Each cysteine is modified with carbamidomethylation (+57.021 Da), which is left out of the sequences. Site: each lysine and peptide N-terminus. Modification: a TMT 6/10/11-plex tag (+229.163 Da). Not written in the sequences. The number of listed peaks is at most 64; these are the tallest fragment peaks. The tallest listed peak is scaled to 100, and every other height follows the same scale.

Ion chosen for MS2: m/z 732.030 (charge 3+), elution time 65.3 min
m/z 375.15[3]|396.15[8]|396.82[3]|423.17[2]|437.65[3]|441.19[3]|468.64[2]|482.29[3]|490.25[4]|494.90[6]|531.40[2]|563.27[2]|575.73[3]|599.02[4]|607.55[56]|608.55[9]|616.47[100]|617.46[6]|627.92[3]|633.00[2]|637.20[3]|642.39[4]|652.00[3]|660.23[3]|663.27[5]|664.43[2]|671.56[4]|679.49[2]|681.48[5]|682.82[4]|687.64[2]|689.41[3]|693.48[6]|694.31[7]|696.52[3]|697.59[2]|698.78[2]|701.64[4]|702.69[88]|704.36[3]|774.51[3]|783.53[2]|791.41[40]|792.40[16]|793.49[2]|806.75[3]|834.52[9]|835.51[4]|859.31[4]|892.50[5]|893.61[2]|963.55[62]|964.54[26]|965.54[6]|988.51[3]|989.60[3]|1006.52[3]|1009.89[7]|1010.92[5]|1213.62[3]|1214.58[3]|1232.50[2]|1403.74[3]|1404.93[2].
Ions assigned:
y3	375.15
y7²⁺	396.15
y4	490.25
b2	563.27
y11²⁺	616.47
b9²⁺	652.00
y6	694.31
b10²⁺	702.69
y7	791.41
y7+i	792.40
b5	834.52
b5+i	835.51
y8	892.50
y8+i	893.61
b6	963.55
b6+i	964.54
y9-H2O	988.51
y9	1006.52
y11-H2O	1213.62
b10	1403.74
b10+i	1404.93
Candidates, best first: {"FWTGLEPQNTPGFDAER": "confident"}
Modified residues: only the fixed ones | Molecular formula: C97[13C]4H145N24[15N]O30 | Residues whose order the peaks leave open: F1-W2, T3-L5, P7-Q8, G12-F13, A15-R17

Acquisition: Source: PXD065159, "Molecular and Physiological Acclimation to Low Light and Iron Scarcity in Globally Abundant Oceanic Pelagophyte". Taxonomy: Pelagomonas calceolata. Experimental condition: strain: CCMP1756; material: cells; medium: Aquil synthetic seawater; mixed conditions: iron replete, deplete and resupply at high and low light, day and night, plus pooled reference; fraction: 3. Protease: trypsin. Mass spectrometer LTQ Orbitrap Velos, fragmentation CID. MS2 resolution: low (0.5 m/z tolerance).